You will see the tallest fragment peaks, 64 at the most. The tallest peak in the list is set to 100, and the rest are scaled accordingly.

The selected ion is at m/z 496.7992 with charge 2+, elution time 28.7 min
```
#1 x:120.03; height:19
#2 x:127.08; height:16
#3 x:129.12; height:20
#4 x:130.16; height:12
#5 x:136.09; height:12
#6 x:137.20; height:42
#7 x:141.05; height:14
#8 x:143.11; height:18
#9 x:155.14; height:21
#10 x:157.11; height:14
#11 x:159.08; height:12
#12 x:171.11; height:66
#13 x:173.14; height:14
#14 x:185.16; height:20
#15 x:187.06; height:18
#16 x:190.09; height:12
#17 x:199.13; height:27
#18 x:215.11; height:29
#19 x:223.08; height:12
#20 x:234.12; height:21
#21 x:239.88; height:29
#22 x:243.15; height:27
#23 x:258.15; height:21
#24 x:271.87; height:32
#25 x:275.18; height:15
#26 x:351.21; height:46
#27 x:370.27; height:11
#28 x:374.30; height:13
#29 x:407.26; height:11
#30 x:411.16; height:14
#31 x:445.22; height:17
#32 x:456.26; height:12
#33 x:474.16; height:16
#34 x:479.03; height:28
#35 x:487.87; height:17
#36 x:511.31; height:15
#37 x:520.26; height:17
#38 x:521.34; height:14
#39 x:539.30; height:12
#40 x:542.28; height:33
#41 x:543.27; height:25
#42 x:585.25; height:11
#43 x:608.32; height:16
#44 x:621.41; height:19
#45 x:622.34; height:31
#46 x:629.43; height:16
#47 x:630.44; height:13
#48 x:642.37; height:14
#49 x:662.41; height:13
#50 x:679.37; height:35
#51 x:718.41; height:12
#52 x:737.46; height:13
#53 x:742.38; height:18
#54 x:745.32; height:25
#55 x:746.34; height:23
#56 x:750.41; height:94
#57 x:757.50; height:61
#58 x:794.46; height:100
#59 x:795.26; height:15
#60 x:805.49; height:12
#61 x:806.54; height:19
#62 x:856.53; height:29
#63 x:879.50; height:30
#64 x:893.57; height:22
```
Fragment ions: 120.03 = immonium F, 137.20 = y1-H2O, 155.14 = y1, 351.21 = y3, 487.87 = precursor-H2O++, 511.31 = y4, 642.37 = b5, 757.50 = y6, 856.53 = y7
Suggested sequence: K(+8)VVFC(cam)PVK(+8), probability 0.80; none of these, probability 0.20
Measured neutral mass: 991.584 Da

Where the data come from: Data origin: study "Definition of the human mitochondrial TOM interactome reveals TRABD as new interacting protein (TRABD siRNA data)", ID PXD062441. Organism of origin: Homo sapiens. The sample: strain: HEK293 Flp-In T-REx; material: whole cell lysate; medium: SILAC DMEM high glucose with 10% dialyzed FBS; time: 72 h after siRNA transfection; silac mix: TRABD siRNA versus non-targeting siRNA. Digestion: trypsin. Acquisition: HCD on Orbitrap Ascend. MS2 resolution: low (0.5 m/z tolerance).